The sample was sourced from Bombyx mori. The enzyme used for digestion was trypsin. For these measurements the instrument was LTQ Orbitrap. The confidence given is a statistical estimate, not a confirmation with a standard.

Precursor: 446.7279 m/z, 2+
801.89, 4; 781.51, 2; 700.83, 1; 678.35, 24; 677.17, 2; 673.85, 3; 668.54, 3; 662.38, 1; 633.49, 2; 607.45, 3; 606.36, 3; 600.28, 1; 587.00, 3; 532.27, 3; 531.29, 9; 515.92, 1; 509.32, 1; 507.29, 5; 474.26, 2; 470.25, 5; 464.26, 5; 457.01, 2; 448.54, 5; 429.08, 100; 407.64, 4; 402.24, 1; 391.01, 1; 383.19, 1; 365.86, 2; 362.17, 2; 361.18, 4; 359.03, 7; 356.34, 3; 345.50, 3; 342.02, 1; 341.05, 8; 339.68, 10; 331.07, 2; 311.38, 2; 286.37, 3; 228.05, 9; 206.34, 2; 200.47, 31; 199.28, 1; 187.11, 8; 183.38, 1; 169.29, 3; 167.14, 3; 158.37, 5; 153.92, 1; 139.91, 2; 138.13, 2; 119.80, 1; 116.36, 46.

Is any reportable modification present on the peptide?
Yes. Modification list: deamidation on Q6.

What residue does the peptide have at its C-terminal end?
R = arginine.

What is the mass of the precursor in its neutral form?
The calculation (m/z − 1.00728) × 2 returns 891.441 Da.

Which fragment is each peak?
{"187.11": "a2", "339.68": "y6^2", "361.18": "y3", "362.17": "b3", "474.26": "y4", "531.29": "y5", "532.27": "b5", "678.35": "y6"}

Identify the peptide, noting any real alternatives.
DVFGLQ(+0.98)GR
ID confidence: 95%
Next best: none

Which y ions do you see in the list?
y3, y4, y5 and y6.

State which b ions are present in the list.
b3 and b5.